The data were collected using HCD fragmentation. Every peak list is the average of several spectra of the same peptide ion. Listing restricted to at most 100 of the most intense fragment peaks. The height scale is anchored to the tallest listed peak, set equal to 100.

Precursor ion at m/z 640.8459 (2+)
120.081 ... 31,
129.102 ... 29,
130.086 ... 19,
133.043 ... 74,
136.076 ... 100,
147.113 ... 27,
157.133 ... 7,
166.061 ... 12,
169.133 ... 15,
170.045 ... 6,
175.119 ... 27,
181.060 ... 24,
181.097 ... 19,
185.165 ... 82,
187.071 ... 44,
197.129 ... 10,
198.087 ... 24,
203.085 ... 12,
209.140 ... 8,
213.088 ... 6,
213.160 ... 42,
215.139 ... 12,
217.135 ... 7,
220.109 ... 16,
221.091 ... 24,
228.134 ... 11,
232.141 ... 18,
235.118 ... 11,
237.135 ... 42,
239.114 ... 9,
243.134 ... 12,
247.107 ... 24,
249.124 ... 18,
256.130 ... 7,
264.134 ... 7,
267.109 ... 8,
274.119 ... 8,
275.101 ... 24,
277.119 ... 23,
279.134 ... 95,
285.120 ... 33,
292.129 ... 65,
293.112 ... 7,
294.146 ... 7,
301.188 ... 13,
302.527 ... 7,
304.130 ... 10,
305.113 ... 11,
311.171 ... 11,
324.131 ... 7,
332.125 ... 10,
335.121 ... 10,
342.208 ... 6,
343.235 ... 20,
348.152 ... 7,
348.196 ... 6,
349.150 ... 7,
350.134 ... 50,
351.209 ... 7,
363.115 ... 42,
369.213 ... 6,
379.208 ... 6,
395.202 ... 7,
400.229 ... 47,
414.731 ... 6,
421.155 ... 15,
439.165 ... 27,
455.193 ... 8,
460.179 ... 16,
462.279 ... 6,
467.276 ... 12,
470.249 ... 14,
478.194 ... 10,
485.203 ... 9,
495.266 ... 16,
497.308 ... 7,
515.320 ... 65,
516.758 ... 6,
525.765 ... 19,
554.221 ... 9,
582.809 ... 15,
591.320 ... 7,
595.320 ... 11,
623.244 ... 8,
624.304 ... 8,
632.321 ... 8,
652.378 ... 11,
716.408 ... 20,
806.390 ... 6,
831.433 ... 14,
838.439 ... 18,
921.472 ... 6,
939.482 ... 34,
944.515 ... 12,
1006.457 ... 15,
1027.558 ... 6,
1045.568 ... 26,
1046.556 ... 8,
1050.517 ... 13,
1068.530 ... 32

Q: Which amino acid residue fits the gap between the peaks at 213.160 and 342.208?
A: The residue matching the gap of 129.048 is glutamate (E), residue mass 129.043.

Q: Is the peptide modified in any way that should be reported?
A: No, there is none to report.

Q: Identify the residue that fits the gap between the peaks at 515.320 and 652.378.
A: The residue mass of histidine (H) is 137.059, which matches the gap of 137.058.

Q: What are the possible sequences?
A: VLETGEHPGTLK (0.99)

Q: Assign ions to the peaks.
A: 129.102 y1-H2O, 130.086 y1-NH3, 147.113 y1, 185.165 a2, 213.160 b2, 256.130 PGT internal, 324.131 GEH internal, 342.208 b3, 343.235 y3-H2O, 369.213 PGTL internal, 470.249 y9^2, 497.308 y5-H2O, 515.320 y5, 525.765 y10-H2O^2, 591.320 y11^2, 652.378 y6, 838.439 y8, 921.472 y9-H2O, 939.482 y9, 1050.517 y10-H2O, 1068.530 y10